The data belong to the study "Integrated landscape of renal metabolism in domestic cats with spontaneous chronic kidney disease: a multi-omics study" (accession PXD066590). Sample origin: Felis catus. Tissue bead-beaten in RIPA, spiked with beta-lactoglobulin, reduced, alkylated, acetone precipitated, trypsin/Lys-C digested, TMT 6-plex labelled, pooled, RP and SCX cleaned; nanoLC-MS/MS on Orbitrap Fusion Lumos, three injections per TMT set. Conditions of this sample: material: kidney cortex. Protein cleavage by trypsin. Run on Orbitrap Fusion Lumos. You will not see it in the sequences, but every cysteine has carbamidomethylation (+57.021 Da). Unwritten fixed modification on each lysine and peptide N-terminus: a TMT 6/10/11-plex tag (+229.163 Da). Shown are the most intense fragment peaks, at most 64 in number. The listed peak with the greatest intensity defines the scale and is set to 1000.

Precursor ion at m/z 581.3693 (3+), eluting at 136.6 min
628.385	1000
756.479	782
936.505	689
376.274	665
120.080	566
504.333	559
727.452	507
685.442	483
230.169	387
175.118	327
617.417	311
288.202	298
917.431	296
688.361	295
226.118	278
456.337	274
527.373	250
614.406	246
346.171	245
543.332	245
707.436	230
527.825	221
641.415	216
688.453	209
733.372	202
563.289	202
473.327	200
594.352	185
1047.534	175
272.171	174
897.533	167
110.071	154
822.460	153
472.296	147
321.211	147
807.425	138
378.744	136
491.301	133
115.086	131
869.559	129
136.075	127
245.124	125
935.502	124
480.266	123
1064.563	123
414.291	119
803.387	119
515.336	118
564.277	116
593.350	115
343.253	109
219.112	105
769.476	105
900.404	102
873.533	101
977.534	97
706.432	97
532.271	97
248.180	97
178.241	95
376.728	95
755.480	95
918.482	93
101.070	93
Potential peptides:
1. LTAVAAINAAIQK (confident)
Calculated mass: 1741.0867 Da
Precursor error: -0.4 ppm
Bonds covered: 10 of 12
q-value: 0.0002
From protein: IQ motif containing GTPase activating protein 1 (IQGAP1, A0ABI7Y4J9)
Residues: 389-401
Measured neutral mass: 1741.086 Da
Residues whose order the peaks leave open: T2-A3, N8-A9
Matched peaks: y1 at 376.274, y2 at 504.333, y3 at 617.417, y4 at 688.453, y6 at 873.533, b1 at 343.253, b3 at 515.336, b4 at 614.406, b5 at 685.442, b6 at 756.479, b7 at 869.559, imm Q at 101.070, cleaved tag at 230.169